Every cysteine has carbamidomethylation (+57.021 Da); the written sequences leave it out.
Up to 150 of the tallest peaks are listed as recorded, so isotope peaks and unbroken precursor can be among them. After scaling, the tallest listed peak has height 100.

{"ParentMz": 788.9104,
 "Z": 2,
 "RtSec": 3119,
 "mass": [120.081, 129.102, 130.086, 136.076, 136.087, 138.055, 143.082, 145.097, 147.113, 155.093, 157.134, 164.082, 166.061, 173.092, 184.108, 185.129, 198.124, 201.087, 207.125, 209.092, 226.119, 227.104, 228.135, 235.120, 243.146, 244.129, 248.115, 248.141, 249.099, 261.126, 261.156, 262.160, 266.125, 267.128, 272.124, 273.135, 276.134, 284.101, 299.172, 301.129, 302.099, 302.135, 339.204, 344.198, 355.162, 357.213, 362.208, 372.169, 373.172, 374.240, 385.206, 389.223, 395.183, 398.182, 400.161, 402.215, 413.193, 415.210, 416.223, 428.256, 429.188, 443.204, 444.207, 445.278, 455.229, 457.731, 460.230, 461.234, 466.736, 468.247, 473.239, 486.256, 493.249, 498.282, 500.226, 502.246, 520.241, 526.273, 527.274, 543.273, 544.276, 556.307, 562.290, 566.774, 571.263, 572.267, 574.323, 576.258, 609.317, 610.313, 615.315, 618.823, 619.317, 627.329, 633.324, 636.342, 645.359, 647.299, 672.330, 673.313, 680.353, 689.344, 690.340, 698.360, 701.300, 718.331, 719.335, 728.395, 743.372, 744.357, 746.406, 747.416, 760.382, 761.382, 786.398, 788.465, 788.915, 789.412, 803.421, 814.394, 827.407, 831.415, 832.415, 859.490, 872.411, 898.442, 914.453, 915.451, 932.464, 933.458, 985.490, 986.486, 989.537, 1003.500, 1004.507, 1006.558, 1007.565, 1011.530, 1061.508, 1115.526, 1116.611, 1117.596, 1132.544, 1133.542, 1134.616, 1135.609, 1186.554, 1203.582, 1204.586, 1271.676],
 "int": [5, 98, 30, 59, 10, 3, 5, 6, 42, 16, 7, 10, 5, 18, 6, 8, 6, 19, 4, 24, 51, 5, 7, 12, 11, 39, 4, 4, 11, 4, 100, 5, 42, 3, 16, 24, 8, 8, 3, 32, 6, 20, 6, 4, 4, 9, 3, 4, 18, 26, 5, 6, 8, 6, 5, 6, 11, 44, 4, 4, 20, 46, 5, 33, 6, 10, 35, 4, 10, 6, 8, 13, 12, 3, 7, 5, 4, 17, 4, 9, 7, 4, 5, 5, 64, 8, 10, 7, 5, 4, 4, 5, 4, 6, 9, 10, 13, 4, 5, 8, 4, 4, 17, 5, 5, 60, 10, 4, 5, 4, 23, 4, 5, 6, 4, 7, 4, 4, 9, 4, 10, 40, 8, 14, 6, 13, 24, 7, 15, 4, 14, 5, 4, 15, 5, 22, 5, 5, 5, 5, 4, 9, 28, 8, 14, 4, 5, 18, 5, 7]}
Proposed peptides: {"AAYHQFITAEALNK": 0.99}
PTMs: none; Molecular formula: C72H109N19O21; Calculated monoisotopic mass: 1575.8045 Da; Error: +1.1 ppm; Share of listed intensity explained: 74%; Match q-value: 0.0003; Source protein: Conserved domain protein (TDE_2737, Q73J39); Organism: Treponema denticola
Explained peaks: 120.081 [immonium F], 129.102 [y1-H2O], 130.086 [y1-NH3], 136.076 [immonium Y], 143.082 [b2], 145.097 [int(TA-CO)], 147.113 [y1], 157.134 [int(AL-CO)], 173.092 [int(TA)], 185.129 [int(AL)], 201.087 [int(AE)], 228.135 [int(LN)], 243.146 [y2-H2O], 244.129 [y2-NH3], 248.141 [int(QF-CO)], 261.156 [y2], 262.160 [y2 isotope], 266.125 [int(HQ)], 267.128 [int(HQ) isotope], 272.124 [int(AEA)], 273.135 [int(YH-CO)], 276.134 [int(QF)], 299.172 [int(ALN)], 301.129 [int(YH)], 302.135 [int(TAE)], 344.198 [int(FIT-H2O)], 357.213 [y3-NH3], 362.208 [int(FIT)], 372.169 [int(AYH)], 373.172 [int(TAEA)], 374.240 [y3], 385.206 [int(AEAL)], 413.193 [int(HQF)], 415.210 [a4], 429.188 [int(YHQ)], 443.204 [b4], 444.207 [b4 isotope], 445.278 [y4], 457.731 [b8-H2O 2+], 466.736 [b8 2+], 493.249 [b9-H2O 2+], 500.226 [int(AYHQ)], 556.307 [y5-H2O], 566.774 [b10 2+], 571.263 [b5], 572.267 [b5 isotope], 574.323 [y5], 576.258 [int(YHQF)], 636.342 [y11 2+], 645.359 [y6], 690.340 [a6], 701.300 [b6-NH3], 718.331 [b6], 719.335 [b6 isotope], 728.395 [y7-H2O], 746.406 [y7], 747.416 [y7 isotope], 788.915 [parent 2+], 789.412 [parent 2+ isotope], 803.421 [a7], 814.394 [b7-NH3], 831.415 [b7], 832.415 [b7 isotope], 859.490 [y8], 914.453 [b8-H2O], 915.451 [b8-H2O isotope], 932.464 [b8], 985.490 [b9-H2O], 986.486 [b9-H2O isotope], 989.537 [y9-NH3], 1003.500 [b9], 1004.507 [b9 isotope], 1006.558 [y9], 1007.565 [y9 isotope], 1115.526 [b10-NH3], 1116.611 [y10-H2O], 1117.596 [y10-NH3], 1132.544 [b10], 1133.542 [b10 isotope], 1134.616 [y10], 1186.554 [b11-NH3], 1203.582 [b11], 1204.586 [b11 isotope], 1271.676 [y11]

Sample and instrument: The sample originates from Treponema denticola ATCC 35405. For digestion, trypsin was used. Spectra from Q Exactive, fragmentation method HCD.